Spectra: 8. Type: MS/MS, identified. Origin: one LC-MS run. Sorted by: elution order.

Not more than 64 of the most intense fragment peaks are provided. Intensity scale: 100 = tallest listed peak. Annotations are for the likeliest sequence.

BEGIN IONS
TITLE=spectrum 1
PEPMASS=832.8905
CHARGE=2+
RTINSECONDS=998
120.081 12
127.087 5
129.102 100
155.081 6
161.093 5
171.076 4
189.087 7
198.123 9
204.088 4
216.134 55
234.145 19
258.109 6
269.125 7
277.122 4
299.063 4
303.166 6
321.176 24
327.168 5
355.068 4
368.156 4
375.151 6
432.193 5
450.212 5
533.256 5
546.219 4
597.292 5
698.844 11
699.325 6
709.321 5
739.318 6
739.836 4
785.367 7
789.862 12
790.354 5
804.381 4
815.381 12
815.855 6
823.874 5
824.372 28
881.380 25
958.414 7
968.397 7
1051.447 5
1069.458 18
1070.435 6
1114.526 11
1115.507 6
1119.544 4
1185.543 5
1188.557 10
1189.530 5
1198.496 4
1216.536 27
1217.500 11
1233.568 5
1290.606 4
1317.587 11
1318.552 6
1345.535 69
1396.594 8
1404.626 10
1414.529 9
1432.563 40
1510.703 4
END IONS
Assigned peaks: y4 (375.151); y7 +GGG (546.219); y12 (958.414); y14 +GV (1114.526); y15 +A (1185.543); y18++ +PGG (698.844); y20 +GG (1510.703); y21++ +P (804.381); b2 +GP (155.081); b4 +GG (269.125); b15 (1119.544); b17 +GG (1233.568); b18 +G (1290.606); b8-H2O (533.256); a2 (127.087); p-H2O++ (823.874); p-NH3++ (824.372)
Ranked matches:
1. GPGGPGGAGVARGGAGGGPSGD, probability 0.90
Cleavages seen: 9 of 21
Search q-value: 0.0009
Organism: Homo sapiens
Residues whose order the peaks leave open: P5-G7, G9-V10, A11-A15, P19-D22
Probable co-eluting peptide: STSYNRGDSTFESKS/2 at m/z 833.37, with b2 (189.087); y2 (234.145); y3 (321.176); y5 (597.292); b6 (709.321); y7 (785.367); b8 (881.380); b9 (968.397); b10 (1069.458); b11 (1216.536)

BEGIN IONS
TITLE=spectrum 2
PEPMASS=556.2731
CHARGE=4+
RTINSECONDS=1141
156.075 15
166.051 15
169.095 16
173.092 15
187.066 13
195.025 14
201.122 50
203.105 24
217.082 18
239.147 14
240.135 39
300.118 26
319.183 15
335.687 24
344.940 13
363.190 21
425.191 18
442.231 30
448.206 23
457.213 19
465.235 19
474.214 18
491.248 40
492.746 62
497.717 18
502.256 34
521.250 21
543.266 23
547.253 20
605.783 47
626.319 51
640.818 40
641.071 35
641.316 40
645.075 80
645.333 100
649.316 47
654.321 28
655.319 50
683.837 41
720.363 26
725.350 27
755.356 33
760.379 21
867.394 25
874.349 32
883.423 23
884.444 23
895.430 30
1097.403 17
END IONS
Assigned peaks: y3 +KTD (363.190); y4 +Q (491.248); y5 +Y (654.321); y6 +T (755.356); b5++ (335.687); b7++ +EN (457.213); b8++ +A (492.746); b10++ +EP (605.783); b11++ +V (655.319); b12++ +G (683.837); y2-H2O (217.082); y3-H2O++ (173.092); y4-NH3 (474.214); b7-H2O (895.430); b7-H2O++ (448.206); b13-H2O++ (725.350)
Ranked matches:
1. RLREDENAEPVGTTYQKTD, probability 0.99
Cleavages seen: 10 of 18
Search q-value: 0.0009
Organism: Homo sapiens
Residues whose order the peaks leave open: R1-D5, E6-N7, E9-P10, K17-D19

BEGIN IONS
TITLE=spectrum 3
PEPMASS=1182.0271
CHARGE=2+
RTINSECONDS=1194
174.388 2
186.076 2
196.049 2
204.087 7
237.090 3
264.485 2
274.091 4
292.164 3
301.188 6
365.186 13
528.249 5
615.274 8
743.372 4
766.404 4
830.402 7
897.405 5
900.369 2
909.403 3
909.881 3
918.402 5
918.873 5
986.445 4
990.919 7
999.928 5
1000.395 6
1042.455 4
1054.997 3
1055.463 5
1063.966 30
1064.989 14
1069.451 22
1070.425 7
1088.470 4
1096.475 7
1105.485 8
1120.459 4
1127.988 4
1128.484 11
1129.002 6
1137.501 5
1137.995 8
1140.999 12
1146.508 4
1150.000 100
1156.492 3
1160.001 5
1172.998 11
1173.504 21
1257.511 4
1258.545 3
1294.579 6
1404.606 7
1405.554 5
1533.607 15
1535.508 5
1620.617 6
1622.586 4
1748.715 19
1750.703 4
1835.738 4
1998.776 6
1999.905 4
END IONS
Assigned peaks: y2 +M(+15.99)A (237.090); y3 +K (365.186); y4 +Y (528.249); y5 +S (615.274); y6 +K (743.372); y7 +S (830.402); y11 (1294.579); b8 (897.405); b10 +GD (1069.451); b11 +S (1156.492); b12 +T (1257.511); b13 +F (1404.606); b14 +E (1533.607); b15 +S (1620.617); b16 +K (1748.715); b17 +S (1835.738); b17++ (918.402); b18 +Y (1998.776); b18++ (999.928); b19++ +K (1063.966); b20++ +M(+15.99) (1137.501); y3-CH4SO (301.188); y7-CH4SO (766.404); y9-H2O (1088.470); b17-H2O++ (909.403); b17-NH3++ (909.881); b18-H2O++ (990.919); b19-H2O++ (1054.997); b19-NH3++ (1055.463); b20-H2O++ (1128.484); b20-NH3++ (1129.002); p-H2O++ (1172.998); p-NH3++ (1173.504); internal YK (292.164); b20++ M+1 (1137.995)
Ranked matches:
1. TSSTSYNRGDSTFESKSYKM(+15.99)A, probability 0.99
Cleavages seen: 12 of 20
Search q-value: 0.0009
Organism: Homo sapiens
Residues whose order the peaks leave open: T1-R8, G9-D10

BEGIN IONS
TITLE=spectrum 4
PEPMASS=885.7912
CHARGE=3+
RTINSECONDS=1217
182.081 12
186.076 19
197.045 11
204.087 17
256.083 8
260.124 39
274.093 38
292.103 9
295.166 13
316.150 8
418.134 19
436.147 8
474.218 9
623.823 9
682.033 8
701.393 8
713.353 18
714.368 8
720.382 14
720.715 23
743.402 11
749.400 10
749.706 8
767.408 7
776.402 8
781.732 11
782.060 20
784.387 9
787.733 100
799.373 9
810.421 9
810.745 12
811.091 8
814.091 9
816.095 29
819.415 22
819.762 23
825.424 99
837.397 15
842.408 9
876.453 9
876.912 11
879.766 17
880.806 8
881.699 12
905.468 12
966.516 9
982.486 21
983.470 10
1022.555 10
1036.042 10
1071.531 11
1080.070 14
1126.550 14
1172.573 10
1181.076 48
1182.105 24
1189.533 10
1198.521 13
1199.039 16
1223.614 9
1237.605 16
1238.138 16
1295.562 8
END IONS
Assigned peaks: y1 +Y (182.081); y2 +L (295.166); y10 (1198.521); y14++ (784.387); y17++ +KRN (983.470); y20++ +GQT (1126.550); b19++ (1022.555); b20++ +D (1080.070); b22++ +SD (1181.076); b23++ +L (1237.605); y21-NH3++ (1182.105); b10-NH3 (1071.531); b14-H2O++ (720.382); b22-NH3++ (1172.573); p-H2O+++ (879.766); internal SLD (316.150); internal KEES (474.218)
Ranked matches:
1. SSTKGQTKRNLAKGKEESLDSDLY, probability 0.90
Cleavages seen: 8 of 23
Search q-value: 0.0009
Organism: Homo sapiens
Residues whose order the peaks leave open: S1-K4, G5-T7, K8-N10, L11-G14, K15-L19, S21-D22

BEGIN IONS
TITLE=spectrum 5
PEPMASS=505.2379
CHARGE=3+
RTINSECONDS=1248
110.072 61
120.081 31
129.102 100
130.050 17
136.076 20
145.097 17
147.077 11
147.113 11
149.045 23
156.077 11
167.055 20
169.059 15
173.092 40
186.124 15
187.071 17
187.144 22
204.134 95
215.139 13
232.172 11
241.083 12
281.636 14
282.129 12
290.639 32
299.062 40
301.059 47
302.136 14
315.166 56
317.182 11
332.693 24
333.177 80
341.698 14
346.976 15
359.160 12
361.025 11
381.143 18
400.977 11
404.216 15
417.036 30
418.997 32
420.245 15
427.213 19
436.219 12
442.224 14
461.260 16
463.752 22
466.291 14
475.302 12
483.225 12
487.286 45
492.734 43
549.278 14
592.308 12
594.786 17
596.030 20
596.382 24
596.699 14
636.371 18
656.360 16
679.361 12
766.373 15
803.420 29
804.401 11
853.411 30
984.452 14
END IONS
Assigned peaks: y5 (592.308); y6 +S (679.361); y7 +S (766.373); y8 +S (853.411); y8++ (427.213); y9 +M (984.452); y9++ (492.734); y10++ +I (549.278); b2 +EG (187.071); b2-H2O (169.059)
Ranked matches:
1. EGETIMSSSMGKRT, probability 0.90
Cleavages seen: 7 of 13
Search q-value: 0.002
Organism: Homo sapiens
Residues whose order the peaks leave open: E1-G2, E3-T4, M10-T14

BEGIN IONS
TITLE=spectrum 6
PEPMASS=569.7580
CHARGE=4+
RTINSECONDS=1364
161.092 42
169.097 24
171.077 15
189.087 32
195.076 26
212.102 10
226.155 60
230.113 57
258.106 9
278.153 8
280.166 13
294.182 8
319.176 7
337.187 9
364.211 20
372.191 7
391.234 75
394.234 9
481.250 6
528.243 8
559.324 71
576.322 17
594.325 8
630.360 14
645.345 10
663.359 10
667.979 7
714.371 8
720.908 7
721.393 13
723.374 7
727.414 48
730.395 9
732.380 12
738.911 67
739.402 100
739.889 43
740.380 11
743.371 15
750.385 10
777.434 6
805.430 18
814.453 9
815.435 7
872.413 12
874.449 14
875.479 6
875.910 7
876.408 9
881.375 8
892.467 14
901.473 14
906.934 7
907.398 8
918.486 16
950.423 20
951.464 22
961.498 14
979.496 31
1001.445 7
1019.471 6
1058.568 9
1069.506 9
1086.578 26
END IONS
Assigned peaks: y2 +KM (278.153); y4 +SY (528.243); y6 +SK (743.371); y6++ (372.191); y7 +E (872.413); y8 +F (1019.471); y16++ (950.423); b2 +TS (189.087); y8-H2O (1001.445); b2-H2O (171.077); b3-H2O (258.106); a2 (161.092)
Ranked matches:
1. TSSTSYNRGDSTFESKSYKM, probability 0.90
Cleavages seen: 7 of 19
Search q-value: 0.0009
Organism: Homo sapiens
Residues whose order the peaks leave open: T1-S2, S3-T4, S5-T12, S15-K16, S17-Y18, K19-M20
Probable co-eluting peptide: TQPRGPPASSPAPAPKF/3 at m/z 569.31, with b2 (230.113); y2 (294.182); y3 (391.234); y5 (559.324); y6 (630.360); y7 (727.414); b8 (805.430); b9 (892.467); y9 (901.473); b10 (979.496)

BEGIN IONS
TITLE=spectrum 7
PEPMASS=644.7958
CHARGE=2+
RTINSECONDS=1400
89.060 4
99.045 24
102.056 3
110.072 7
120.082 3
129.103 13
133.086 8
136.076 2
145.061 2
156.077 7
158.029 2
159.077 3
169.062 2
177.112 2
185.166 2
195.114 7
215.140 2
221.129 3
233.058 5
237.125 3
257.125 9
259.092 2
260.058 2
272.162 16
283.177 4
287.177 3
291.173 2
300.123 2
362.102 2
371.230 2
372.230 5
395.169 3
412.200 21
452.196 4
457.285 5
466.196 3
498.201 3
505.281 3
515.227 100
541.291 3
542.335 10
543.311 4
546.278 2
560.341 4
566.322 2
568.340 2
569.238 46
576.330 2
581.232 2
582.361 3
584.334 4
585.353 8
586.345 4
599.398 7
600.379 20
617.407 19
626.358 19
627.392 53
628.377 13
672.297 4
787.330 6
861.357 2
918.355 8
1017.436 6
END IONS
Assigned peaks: y1 +H (156.077); y2 +T (257.125); y7 (672.297); y8 +D (787.330); y10 +VM (1017.436); b2 +TG (159.077); b3 +I (272.162); b4 +V (371.230); immonium H (110.072)
Ranked matches:
1. TGIVMDSGDGVTH, probability 0.90
Cleavages seen: 7 of 12
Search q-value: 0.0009
Residues whose order the peaks leave open: T1-G2, S7-V11

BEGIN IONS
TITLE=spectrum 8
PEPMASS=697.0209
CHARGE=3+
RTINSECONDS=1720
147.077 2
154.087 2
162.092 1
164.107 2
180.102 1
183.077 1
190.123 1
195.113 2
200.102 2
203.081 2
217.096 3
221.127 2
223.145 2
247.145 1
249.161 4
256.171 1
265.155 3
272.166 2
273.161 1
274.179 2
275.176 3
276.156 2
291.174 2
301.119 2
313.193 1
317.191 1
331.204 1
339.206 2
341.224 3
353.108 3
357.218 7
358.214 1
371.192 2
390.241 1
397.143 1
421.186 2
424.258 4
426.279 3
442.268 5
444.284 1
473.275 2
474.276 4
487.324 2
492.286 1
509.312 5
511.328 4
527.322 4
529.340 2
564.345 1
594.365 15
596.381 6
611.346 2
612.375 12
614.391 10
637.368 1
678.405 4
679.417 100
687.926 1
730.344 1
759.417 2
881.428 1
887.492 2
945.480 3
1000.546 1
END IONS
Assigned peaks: y2 +KE (276.156); y6 (759.417); y7 +Q (887.492); y8 +I (1000.546); y14++ (881.428); y15++ +K (945.480); b2 +AQ (200.102); b12++ (730.344); y5-H2O (612.375); y8-NH3++ (492.286); b2-NH3 (183.077)
Ranked matches:
1. AQKDEEKMEIQEIQLKE, probability 0.90
Cleavages seen: 7 of 16
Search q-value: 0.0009
Organism: Homo sapiens
Residues whose order the peaks leave open: A1-Q2, D4-E9, I13-L15, K16-E17

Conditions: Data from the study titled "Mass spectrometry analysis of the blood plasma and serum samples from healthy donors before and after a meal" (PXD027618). Organism of origin: Homo sapiens. Healthy donors gave serum before a meal and 3, 5, 7 and 9 h after a meal to follow how microbiota-derived (non-human) peptides in the bloodstream change over time after food intake. Serum peptidomes were searched against a combined human and human-microbiota protein database. Experimental condition: material: blood serum; clinical group: healthy; extract: endogenous peptides (below 10 kDa ultrafiltrate, C18 desalted). The samples were not digested with a protease. Mass spectrometer: Q Exactive HF.